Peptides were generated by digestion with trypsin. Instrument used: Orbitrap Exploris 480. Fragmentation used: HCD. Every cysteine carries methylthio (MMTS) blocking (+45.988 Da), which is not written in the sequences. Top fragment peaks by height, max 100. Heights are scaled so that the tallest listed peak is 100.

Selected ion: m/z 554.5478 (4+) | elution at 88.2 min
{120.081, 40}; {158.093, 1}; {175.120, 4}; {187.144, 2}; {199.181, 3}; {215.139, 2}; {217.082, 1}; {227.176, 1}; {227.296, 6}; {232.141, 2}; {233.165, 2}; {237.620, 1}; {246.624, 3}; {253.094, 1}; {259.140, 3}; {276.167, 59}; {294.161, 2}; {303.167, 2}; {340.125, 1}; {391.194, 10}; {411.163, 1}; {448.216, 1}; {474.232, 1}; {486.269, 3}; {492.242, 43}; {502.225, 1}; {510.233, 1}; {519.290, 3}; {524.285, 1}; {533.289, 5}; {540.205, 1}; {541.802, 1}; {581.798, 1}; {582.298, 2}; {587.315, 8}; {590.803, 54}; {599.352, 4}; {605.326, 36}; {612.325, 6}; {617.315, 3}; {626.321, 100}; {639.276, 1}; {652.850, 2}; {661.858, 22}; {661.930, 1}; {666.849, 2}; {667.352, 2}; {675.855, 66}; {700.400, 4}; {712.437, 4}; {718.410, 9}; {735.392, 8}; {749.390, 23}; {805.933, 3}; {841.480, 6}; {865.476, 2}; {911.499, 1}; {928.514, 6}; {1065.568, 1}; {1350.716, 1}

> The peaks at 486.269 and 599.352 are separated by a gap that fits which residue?
The match is leucine or isoleucine (L/I): gap 113.083, residue mass 113.084.

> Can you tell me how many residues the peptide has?
It has 19 residues.

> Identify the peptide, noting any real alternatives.
RLSELIESHDAVFLLTDTR (99%)

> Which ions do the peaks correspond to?
175.120 y1+
276.167 y2+
391.194 y3+
492.242 y4+
246.624 y4++
605.326 y5+
303.167 y5++
718.410 y6+
865.476 y7+
486.269 b4+
599.352 b5+
712.437 b6+
841.480 b7+
928.514 b8+
1065.568 b9+
533.289 b9++
590.803 b10++
626.321 b11++
1350.716 b12+
675.855 b12++
749.390 b13++
805.933 b14++
158.093 y1-NH3+
259.140 y2-NH3+
474.232 y4-H2O+
237.620 y4-H2O++
587.315 y5-H2O+
294.161 y5-H2O++
700.400 y6-H2O+
524.285 b9-H2O++
581.798 b10-H2O++
617.315 b11-H2O++
666.849 b12-H2O++
187.144 int LT-CO
199.181 int LI-CO
215.139 int LT
217.082 int SE
227.176 int LI
253.094 int HD
340.125 int SHD
411.163 int SHDA
120.081 immonium F
582.298 b10-H2O++ 13C
667.352 b12-H2O++ 13C

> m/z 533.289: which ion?
You are looking at b9++ at m/z 533.289, which corresponds to the first 9 residues (RLSELIESH), charge 2+.